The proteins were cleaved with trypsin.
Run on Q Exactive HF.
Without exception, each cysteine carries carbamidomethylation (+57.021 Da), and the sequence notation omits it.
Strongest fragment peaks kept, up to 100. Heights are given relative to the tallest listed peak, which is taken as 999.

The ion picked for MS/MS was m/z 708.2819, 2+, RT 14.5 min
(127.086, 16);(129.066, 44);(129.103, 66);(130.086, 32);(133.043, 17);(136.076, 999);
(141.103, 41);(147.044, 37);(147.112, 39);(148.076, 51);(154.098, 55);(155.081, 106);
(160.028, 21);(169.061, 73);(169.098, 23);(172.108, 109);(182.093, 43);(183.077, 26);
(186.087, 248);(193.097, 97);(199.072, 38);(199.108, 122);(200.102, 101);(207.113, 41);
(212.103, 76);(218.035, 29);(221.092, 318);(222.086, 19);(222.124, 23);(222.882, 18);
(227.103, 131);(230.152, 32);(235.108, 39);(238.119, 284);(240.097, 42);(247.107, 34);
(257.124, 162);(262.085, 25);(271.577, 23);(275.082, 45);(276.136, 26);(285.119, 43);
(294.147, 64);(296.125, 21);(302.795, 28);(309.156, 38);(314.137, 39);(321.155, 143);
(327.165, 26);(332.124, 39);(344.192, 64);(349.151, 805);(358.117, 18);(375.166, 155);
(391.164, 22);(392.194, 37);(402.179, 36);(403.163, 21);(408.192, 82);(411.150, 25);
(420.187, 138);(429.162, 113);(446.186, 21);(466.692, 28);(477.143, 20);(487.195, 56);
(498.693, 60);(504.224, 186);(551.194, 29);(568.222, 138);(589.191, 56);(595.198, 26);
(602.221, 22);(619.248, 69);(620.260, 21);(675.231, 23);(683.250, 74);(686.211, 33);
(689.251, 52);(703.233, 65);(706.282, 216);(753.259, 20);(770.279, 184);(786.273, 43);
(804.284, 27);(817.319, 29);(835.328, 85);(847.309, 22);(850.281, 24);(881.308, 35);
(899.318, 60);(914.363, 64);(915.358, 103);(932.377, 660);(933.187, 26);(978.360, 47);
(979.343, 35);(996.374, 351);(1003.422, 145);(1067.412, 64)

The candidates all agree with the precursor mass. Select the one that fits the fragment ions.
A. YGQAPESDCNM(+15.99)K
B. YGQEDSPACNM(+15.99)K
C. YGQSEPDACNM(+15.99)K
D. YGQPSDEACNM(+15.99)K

Choose A, YGQAPESDCNM(+15.99)K. Matches among the b and y ions: 13 for A, 7 for B, 7 for C and 7 for D.

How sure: 99%
Peak assignments:
imm(Y)	136.076
b3	349.151
y8-CH4SO	932.377
y8	996.374
b2	221.092
int GQ	186.087
y6-CH4SO	706.282
y4-CH4SO	504.224
y6	770.279
int GQA	257.124
a3	321.155
b4	420.187
y4	568.222
int PE	227.103
int PE-CO	199.108
int PESD	429.162
int QA-CO	172.108
int QA	200.102
a2	193.097
y7-CH4SO	835.328
y3	408.192
y5	683.250
y5-CH4SO	619.248
y1-H2O	129.103
int PESDCN	703.233
y3-CH4SO	344.192
y2	294.147
y9	1067.412
y7	899.318
y8^2+	498.693
int PESDC	589.191
y8-H2O	978.360
int CN	275.082
int AP-CO	141.103
y1	147.112
b3-NH3	332.124
int PES	314.137
a4	392.194
b4-H2O	402.179
y8-NH3	979.343
y7-H2O	881.308
y2-CH4SO	230.152
y1-NH3	130.086
y4-NH3	551.194
y8-CH4SO^2+	466.692
y2-H2O	276.136
int NM(+15.99)	262.085
int AP	169.098
y3-NH3	391.164
b4-NH3	403.163
int PES-H2O	296.125
y6-NH3	753.259
int SDCN	477.143
imm(C(cam))	133.043